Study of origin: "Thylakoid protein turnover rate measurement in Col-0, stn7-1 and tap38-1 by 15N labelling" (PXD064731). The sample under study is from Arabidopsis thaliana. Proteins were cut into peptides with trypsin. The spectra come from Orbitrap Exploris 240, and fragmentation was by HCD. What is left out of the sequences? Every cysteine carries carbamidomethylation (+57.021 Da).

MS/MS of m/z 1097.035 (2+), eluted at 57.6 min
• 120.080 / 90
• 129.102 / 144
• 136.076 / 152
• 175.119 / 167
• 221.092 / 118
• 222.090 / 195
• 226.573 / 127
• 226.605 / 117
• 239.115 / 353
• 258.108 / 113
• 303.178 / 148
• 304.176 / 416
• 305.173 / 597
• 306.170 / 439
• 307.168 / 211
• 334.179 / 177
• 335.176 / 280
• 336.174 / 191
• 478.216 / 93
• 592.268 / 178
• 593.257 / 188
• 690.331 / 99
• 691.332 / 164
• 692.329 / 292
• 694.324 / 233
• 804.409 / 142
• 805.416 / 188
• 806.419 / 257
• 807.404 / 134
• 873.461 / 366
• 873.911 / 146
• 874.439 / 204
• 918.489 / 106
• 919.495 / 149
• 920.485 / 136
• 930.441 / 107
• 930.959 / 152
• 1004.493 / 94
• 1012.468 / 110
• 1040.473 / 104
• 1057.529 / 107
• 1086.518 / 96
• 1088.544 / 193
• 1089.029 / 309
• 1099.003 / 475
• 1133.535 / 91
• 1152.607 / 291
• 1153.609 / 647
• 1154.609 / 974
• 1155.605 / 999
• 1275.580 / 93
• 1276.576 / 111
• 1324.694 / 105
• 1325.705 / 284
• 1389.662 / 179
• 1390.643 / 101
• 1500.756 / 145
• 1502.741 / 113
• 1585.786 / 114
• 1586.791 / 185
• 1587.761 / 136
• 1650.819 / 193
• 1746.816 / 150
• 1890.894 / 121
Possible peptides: {"THNQNVSDVLSMYDDITIK": 0.60, "other": 0.40}
What each peak is:
y1-H2O 129.102
immonium Y 136.076
b2 239.115
b6 694.324